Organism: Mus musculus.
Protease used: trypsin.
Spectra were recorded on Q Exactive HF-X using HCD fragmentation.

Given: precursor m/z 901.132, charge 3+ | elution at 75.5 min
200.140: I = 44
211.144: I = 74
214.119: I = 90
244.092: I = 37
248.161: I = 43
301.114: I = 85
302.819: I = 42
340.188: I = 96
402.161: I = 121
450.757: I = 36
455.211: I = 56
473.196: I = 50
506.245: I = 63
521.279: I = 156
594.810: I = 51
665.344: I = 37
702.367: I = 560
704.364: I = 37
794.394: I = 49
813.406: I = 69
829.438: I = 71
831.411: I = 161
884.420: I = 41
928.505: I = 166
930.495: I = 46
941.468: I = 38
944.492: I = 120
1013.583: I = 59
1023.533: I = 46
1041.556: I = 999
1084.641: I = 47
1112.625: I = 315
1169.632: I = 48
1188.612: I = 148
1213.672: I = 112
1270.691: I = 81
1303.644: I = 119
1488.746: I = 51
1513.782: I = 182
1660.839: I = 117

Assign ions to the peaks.
1041.556 (y9), 702.367 (y6), 1112.625 (b10), 1513.782 (b14), 928.505 (b8), 831.411 (y7), 521.279 (y9(2+)), 1188.612 (y10), 402.161 (int. TGQD), 944.492 (y8), 1303.644 (y11), 1660.839 (b15), 1213.672 (b11), 340.188 (int. PLE), 214.119 (b2), 301.114 (int. GQD), 1270.691 (b12), 211.144 (int. PL), 829.438 (b7), 813.406 (y7-H2O), 506.245 (y4), 455.211 (int. EPVE), 594.810 (y10(2+)), 1023.533 (y9-H2O), 248.161 (y2), 244.092 (int. QD)

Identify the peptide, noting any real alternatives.
VNMTVRQVLATGQDFPLEPVEETK, probability 99%

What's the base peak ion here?
At m/z 1041.556: y9, corresponding to the last 9 residues (PLEPVEETK), charge 1+.